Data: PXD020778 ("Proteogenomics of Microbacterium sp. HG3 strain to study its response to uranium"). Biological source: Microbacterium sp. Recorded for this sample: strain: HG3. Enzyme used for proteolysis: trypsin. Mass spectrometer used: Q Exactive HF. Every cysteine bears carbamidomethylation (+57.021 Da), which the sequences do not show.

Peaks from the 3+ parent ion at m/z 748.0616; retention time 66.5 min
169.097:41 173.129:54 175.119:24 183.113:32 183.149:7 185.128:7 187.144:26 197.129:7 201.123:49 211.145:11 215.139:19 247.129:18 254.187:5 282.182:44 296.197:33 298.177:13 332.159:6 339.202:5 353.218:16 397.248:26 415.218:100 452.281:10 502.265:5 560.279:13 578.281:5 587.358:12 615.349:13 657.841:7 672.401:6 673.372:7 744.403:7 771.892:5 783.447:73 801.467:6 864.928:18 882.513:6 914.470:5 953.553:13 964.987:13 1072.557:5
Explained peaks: 173.129 [a2+] | 175.119 [y1+] | 183.113 [b2-H2O+] | 201.123 [b2+] | 296.197 [b3-H2O+] | 397.248 [b4-H2O+] | 560.279 [y5+] | 657.841 [y12++] | 744.403 [y7+] | 771.892 [y14++] | 864.928 [y16++] | 914.470 [y17++] | 964.987 [y18++]
ID: VTLTVADLDGEREVALSSPNR
Probability: 0.99
Next best: nothing close
Mods: none | Molecular formula: C94H160N28O35 | Explained intensity: 37% | Bond coverage: 9 of 20 | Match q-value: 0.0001 | Neutral mass: 2241.163 Da